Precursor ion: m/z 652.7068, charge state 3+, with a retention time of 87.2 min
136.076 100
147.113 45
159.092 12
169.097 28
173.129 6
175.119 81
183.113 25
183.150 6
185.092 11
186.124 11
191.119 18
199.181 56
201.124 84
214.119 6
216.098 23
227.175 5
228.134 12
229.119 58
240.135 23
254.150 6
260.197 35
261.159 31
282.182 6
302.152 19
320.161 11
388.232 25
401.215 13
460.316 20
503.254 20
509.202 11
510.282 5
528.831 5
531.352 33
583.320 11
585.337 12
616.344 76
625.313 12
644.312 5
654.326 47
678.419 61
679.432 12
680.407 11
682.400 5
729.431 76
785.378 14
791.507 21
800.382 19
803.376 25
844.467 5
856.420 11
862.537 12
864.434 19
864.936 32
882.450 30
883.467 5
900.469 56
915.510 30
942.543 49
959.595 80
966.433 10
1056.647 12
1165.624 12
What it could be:
1. IDLEKVDSPPAIFATVLK 0.99
PTMs: none | Monoisotopic mass: 1955.0979 Da | Measured neutral mass: 1955.099 Da | Order not fixed by the main ion series: I1-D2, L3-S8, T15-V16
Explained peaks: 147.113 is y1 | 201.124 is a2 | 229.119 is b2 | 260.197 is y2 | 282.182 is int PAI | 302.152 is int FAT-18 | 320.161 is int FAT | 460.316 is y4 | 528.831 is y10^2 | 531.352 is y5 | 678.419 is y6 | 680.407 is b6-18 | 791.507 is y7 | 862.537 is y8 | 882.450 is b8-18 | 900.469 is b8 | 959.595 is y9 | 1056.647 is y10 | 1165.624 is b11

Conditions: Species sampled: Arabidopsis thaliana. Sample conditions: strain: Col-0; material: roots; treatment: naphthyl acetic acid; dose: 5 µM; time: 3 days after treatment (17 days growth); medium: 0.3x Murashige and Skoog, 1% sucrose, liquid; extract: anti-GFP co-immunoprecipitation of crosslinked microsomes. Protein digestion was performed with trypsin. Instrument for these spectra: Q Exactive.